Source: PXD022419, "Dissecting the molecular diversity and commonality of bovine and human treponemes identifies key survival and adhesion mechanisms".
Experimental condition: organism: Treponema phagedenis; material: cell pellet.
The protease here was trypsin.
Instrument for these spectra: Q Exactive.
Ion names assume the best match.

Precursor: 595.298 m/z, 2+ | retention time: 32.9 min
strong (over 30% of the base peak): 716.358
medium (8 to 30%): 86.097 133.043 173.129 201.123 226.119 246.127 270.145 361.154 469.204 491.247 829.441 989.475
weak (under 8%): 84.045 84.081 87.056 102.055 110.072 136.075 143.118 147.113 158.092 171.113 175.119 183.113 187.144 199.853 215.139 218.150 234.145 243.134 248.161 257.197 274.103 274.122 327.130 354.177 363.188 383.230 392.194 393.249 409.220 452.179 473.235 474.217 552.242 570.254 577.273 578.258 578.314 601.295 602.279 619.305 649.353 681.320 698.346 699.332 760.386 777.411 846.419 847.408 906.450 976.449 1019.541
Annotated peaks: {"immonium Q-NH3": 84.05, "immonium K-NH3": 84.08, "immonium L/I": 86.10, "immonium C(cam)": 133.04, "y1": 147.11, "a2": 173.13, "b2-H2O": 183.11, "b2": 201.12, "PQ internal": 226.12, "LC[Carbamidomethyl]-CO internal": 246.13, "y2": 248.16, "LC[Carbamidomethyl] internal": 274.12, "PQQ internal": 354.18, "b3": 361.15, "y3": 363.19, "PQQD internal": 469.20, "y4-H2O": 473.24, "y4-NH3": 474.22, "y4": 491.25, "PQQDT internal": 570.25, "y5-H2O": 601.30, "y5-NH3": 602.28, "y5": 619.31, "y6-H2O": 698.35, "y6-NH3": 699.33, "y6": 716.36, "y7": 829.44, "y8": 989.48}
Candidate sequences:
1. SLC[Carbamidomethyl]IPQQDTK - 99%
Modifications: carbamidomethylation on C3
Matched intensity: 77%
Backbone bonds with an ion: 8 of 9
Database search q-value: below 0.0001
Protein: Lipoprotein (FUT82_07175, A0A0B7GTN9)
Residues: 264-273
Further peaks fit a co-eluting peptide: AVLEQAGSSLSK (2+, m/z 595.33): b2 171.11, y2 234.15, y6 578.31, y7 649.35, y8 777.41, y9 906.45, y10 1019.54